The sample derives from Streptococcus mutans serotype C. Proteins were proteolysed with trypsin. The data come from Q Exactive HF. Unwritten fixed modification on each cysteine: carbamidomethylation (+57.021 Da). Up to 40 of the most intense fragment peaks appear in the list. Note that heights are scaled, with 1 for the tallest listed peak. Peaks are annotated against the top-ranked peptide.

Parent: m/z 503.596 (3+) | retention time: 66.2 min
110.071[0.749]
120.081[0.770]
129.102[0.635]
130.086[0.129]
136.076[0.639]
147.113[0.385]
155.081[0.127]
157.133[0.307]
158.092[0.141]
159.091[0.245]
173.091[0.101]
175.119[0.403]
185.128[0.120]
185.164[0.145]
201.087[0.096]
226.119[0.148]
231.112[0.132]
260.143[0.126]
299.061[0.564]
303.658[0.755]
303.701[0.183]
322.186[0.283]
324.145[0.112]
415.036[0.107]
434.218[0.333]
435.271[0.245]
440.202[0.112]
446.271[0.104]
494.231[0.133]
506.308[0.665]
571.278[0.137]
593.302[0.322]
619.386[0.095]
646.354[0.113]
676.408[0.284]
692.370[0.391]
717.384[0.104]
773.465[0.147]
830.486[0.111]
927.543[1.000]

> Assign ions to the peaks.
175.119: y1 +R, 322.186: y2 +F, 435.271: y3 +L, 506.308: y4 +A, 619.386: y5 +I, 676.408: y6 +G, 773.465: y7 +P, 830.486: y8 +G, 927.543: y9 +P, 158.092: y1-NH3, 155.081: internal-PG, 157.133: internal-IA-CO, 185.128: internal-IA, 324.145: internal-WH, 110.071: immonium H, 120.081: immonium F, 159.091: immonium W

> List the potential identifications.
{"NGSWHPGPGIALFR": "confident"}

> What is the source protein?
4-alpha-glucanotransferase (malQ, A0AAX1K2T7), residues 316 to 329.

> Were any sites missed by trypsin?
None.